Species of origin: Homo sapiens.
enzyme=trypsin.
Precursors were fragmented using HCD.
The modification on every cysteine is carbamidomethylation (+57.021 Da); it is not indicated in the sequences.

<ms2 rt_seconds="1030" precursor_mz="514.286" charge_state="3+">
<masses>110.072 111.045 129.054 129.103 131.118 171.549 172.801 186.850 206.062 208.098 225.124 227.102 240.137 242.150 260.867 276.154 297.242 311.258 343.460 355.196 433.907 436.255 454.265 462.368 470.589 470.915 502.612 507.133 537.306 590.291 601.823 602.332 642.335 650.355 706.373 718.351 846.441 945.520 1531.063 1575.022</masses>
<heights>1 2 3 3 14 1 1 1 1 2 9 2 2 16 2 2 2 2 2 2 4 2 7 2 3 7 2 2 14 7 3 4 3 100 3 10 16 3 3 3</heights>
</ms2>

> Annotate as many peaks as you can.
y5 = 590.291, y6 +Q = 718.351, y7 +K = 846.441, y8 +V = 945.520, y9(2+) +K = 537.306, y10(2+) +E = 601.823, y11(2+) +P = 650.355, y11(3+) = 433.907, b2 +IQ = 242.150, b2-17 = 225.124, internal-PE = 227.102, internal-PEK = 355.196, internal-PEKV = 454.265

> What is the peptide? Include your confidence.
IQPEKVKQAENTR
Reliability: very high, 99%
Close rivals: none found